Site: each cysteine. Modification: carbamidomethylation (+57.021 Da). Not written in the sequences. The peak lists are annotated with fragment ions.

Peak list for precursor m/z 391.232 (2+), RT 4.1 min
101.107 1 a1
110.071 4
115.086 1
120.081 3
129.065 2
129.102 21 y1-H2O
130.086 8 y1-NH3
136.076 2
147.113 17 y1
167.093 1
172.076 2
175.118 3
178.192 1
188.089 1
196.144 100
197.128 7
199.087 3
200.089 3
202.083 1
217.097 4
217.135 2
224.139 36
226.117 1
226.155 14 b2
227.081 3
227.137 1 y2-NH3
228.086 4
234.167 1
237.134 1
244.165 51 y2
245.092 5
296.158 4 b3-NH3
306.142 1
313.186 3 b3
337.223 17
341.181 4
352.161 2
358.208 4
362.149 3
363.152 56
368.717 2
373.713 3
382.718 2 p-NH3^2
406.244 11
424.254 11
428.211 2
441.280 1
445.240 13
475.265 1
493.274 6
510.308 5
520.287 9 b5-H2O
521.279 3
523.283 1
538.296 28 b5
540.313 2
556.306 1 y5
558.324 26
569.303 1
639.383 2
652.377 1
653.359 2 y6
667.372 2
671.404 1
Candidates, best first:
#1 KPSQPPK (90%)
Mods: none
Elemental formula: C35H60N10O10
Calculated monoisotopic mass: 780.4494 Da
Bonds covered: 5 of 6
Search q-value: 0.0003
Neutral mass: 780.449 Da
Residues the ladder does not order: Q4-P5

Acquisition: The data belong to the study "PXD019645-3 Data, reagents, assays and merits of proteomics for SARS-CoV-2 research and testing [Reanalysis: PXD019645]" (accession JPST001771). Recorded for this sample: material: cells. The sample was digested using trypsin. Instrument: Orbitrap Fusion Lumos.